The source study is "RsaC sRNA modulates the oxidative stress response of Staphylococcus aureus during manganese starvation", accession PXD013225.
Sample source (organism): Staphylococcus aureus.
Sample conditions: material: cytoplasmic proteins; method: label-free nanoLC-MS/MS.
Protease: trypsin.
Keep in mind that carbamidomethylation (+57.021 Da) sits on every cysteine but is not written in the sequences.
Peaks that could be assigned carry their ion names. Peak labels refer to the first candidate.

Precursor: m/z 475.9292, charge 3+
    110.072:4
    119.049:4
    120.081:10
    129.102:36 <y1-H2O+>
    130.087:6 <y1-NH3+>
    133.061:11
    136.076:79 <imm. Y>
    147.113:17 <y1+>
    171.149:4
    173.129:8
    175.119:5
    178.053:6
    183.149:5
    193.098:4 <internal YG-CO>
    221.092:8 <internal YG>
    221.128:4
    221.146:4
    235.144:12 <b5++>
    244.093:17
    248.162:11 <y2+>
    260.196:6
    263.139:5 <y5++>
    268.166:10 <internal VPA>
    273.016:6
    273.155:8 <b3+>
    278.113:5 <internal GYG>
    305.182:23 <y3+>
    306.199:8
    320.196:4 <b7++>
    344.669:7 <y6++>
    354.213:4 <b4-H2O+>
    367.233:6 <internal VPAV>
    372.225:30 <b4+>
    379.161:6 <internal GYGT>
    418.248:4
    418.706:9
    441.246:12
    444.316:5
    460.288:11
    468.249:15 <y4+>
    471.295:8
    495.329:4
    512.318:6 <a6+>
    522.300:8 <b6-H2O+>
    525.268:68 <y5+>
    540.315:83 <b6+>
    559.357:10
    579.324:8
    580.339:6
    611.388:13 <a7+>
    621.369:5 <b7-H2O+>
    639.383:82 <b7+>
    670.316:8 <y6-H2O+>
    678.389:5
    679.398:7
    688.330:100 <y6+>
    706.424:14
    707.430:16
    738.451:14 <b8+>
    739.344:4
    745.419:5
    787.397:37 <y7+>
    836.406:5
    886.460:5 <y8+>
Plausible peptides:
  SGKVPAVVYGYGTK (99%)
Modifications: none | Intensity explained: 75% | Backbone bonds with an ion: 11 of 13 | Protein match: Large ribosomal subunit protein bL25 (rplY, Q99WA2) | Protein positions: 24-37 | Protein's organism: Staphylococcus aureus | Measured neutral mass: 1424.766 Da | Order not shown by the fragments: S1-K3